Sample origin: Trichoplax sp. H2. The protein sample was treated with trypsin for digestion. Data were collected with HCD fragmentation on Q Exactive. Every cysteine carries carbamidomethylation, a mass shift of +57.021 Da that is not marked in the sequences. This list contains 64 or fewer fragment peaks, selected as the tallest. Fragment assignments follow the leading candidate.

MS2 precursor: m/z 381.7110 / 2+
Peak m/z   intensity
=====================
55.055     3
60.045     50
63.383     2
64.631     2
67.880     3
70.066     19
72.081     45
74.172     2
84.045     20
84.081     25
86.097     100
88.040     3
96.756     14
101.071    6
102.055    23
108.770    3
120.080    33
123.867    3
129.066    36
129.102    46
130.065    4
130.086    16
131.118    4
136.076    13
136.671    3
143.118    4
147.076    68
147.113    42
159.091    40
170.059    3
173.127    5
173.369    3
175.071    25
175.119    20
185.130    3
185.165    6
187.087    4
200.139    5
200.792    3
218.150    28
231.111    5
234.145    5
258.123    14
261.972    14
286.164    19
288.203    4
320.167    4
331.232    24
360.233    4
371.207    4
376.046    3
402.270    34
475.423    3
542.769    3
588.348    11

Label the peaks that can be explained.
a1 (60.05), immonium K-NH3 (84.08), immonium L/I (86.10), y1-H2O (129.10), y1-NH3 (130.09), a2 (147.08), y1 (147.11), immonium W (159.09), b2 (175.07), internal AL (185.13), y2-H2O (200.14), y2 (218.15), internal WA (258.12), y5-NH3^2+ (286.16), y3 (331.23), internal WAL (371.21), y4 (402.27), y5 (588.35)

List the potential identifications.
SSWALAK (high)

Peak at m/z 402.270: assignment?
At m/z 402.270 the ion is y4, which denotes the last 4 residues (ALAK), charge 1+.

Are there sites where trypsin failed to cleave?
Missed cleavages: none.